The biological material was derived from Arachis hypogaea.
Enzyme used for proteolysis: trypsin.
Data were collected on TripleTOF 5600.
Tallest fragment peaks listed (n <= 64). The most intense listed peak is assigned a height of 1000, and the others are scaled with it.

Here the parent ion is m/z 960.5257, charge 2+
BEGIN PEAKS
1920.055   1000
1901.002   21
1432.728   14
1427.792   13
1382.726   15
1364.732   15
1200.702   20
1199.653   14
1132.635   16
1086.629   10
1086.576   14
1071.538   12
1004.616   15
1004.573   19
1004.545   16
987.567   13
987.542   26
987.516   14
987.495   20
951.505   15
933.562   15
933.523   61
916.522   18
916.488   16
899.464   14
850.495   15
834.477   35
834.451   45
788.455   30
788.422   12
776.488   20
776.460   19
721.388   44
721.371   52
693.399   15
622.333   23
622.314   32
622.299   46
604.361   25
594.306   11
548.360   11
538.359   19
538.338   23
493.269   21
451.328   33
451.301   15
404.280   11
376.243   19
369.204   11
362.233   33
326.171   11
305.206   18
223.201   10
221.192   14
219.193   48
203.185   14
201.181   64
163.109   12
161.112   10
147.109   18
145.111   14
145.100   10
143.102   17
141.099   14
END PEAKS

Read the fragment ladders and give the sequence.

A neutral mass of 1919.037 Da follows from the precursor at m/z 960.5257 with charge 2+.

From a start of water plus a proton (19.018), the y ions read from the C-terminal end:
y2 538.359: +519.341 = tentatively K(+304.21) + S, order unknown
y4 788.455: +250.096 = tentatively S + Y, order unknown
y6 987.542: +199.087 = tentatively A + Q, order unknown
y7 1086.629: +99.087 = V
From the end of the y ladder to the whole peptide (MH+): 833.42 = a gap, not read here

From a start of one proton (1.007), the b ions read from the N-terminal end:
b1 362.233: +361.226 = G with the terminal +304.21
b2 493.269: +131.036 = M
b3 622.314: +129.045 = E
b4 721.388: +99.074 = V
b5 834.477: +113.089 = L/I
b7 1004.573: +170.096 = tentatively A + V, or G + L/I, order unknown
b8 1132.635: +128.062 = Q
b10 1382.726: +250.091 = tentatively S + Y, order unknown
Subtracting water and the last b ion from MH+: 519.31 = a gap, not read here

Given the precursor mass, the b ion at 1004.573 and the y ion at 987.542 break bonds that are 71.06 apart: A

Combined: (+304.21)-GMEVLVAQ{250.091}{519.341}. These steps give only the mass of each gap. Read L as L or I.

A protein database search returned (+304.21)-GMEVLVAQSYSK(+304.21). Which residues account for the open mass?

Gap 250.091 -> SY (250.095)
Gap 519.341 -> SK(+304.21) (519.332)
Its calculated mass is 1919.065 Da, and the precursor gives 1919.037.

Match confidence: 0.99
Peaks accounted for: y2 +SK(+304.21) = 538.359, y4 +SY = 788.455, y5 +Q = 916.488, y6 +A = 987.542, y7 +V = 1086.629, y10 +EVL = 1427.792, b1 +(+304.21)-G = 362.233, b2 +M = 493.269, b3 +E = 622.314, b4 +V = 721.388, b5 +L = 834.477, b6 +V = 933.523, b7 +A = 1004.573, b8 +Q = 1132.635, b10 +SY = 1382.726, y5-NH3 = 899.464, b10-H2O = 1364.732, p = 1920.055